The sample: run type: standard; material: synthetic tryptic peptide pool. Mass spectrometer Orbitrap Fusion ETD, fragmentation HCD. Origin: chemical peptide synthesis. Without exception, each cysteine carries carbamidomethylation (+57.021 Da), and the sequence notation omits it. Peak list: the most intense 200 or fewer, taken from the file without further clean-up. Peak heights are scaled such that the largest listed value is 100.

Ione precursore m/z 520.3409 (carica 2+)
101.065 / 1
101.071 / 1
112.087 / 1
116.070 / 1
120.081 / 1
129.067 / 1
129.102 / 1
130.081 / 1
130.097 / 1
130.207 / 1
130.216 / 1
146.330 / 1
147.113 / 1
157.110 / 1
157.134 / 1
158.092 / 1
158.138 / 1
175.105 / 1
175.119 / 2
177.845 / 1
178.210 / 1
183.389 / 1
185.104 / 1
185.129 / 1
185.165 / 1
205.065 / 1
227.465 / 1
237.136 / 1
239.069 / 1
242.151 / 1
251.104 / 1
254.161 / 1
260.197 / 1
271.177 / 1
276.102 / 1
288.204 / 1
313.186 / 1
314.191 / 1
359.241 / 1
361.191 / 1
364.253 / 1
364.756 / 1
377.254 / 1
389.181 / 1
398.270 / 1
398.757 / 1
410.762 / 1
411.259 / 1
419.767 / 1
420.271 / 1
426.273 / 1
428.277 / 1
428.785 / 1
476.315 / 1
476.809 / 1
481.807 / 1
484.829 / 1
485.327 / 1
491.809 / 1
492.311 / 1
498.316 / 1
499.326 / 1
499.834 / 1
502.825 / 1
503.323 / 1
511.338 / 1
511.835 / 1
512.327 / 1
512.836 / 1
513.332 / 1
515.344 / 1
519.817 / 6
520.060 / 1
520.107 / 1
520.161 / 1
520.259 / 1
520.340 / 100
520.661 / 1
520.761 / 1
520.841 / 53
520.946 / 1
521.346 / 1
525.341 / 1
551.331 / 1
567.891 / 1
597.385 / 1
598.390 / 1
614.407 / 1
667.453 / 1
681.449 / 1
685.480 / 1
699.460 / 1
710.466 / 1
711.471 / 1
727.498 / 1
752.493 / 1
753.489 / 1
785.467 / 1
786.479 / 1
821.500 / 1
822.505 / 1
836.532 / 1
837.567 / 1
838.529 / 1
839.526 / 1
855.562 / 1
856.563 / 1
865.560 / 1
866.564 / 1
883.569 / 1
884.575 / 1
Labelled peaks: 175.12 is y_1 +R; 288.20 is y_2 +L; 359.24 is y_3 +A; 515.34 is y_4 +R; 614.41 is y_5 +V; 727.50 is y_6 +L; 364.25 is y_6(2+); 855.56 is y_7 +Q; 428.28 is y_7(2+); 484.83 is y_8(2+) +L; 185.13 is b_2 +AL; 313.19 is b_3 +Q; 426.27 is b_4 +L; 525.34 is b_5 +V; 681.45 is b_6 +R; 752.49 is b_7 +A; 865.56 is b_8 +L; 157.11 is y_1-18; 158.09 is y_1-17; 271.18 is y_2-17; 498.32 is y_4-17; 597.39 is y_5-17; 710.47 is y_6-17; 838.53 is y_7-17; 419.77 is y_7-17(2+); 476.32 is y_8-17(2+); 157.13 is a_2; 837.57 is a_8; 511.34 is precursor-18(2+); 511.84 is precursor-17(2+); 520.34 is precursor(2+); 242.15 is internal-LQ; 101.07 is immonium Q; 112.09 is immonium R-17; 158.14 is a_2 isotope; 314.19 is b_3 isotope; 364.76 is y_6(2+) isotope; 420.27 is y_7-17(2+) isotope; 428.79 is y_7(2+) isotope; 476.81 is y_8-17(2+) isotope; 485.33 is y_8(2+) isotope; 499.33 is y_4-17 isotope; 520.84 is precursor(2+) isotope; 521.35 is precursor(2+) 2nd isotope; 598.39 is y_5-17 isotope; 711.47 is y_6-17 isotope; 753.49 is b_7 isotope; 839.53 is y_7-17 isotope; 856.56 is y_7 isotope; 866.56 is b_8 isotope
ID: ALQLVRALR - very high, 99%
PTMs: none; Calculated mass: 1038.6662 Da; Precursor error: +1.0 ppm; Share of listed intensity explained: 92%; Bond coverage: 8 of 8; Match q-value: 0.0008; Neutral mass: 1038.667 Da